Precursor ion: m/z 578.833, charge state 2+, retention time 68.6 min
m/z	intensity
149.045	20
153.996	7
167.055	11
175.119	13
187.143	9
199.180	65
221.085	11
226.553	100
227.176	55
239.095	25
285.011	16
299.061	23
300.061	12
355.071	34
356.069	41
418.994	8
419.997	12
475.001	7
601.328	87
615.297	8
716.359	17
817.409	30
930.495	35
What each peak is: y1 +R at 175.12, y5 at 601.33, y6 +D at 716.36, y7 +T at 817.41, y8 +L at 930.50, b2 +LL at 227.18, a2 at 199.18
Suggested sequence: LLLTDPITDR
Conf.: confident
PTMs: none
Molecular formula: C51H89N13O17
Calculated mass: 1155.6499 Da
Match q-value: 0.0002
From protein: Iron-hydrogenase subunit beta (SAMN02745226_00747, A0A1M7SCM6)
Species: Fervidobacterium gondwanense

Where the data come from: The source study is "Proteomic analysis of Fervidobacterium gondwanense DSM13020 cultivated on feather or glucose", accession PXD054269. Sample source (organism): Fervidobacterium gondwanense DSM 13020. Conditions of this sample: strain: DSM 13020; genome: CP126501. Protease: trypsin. Mass spectrometer: Orbitrap Exploris 480.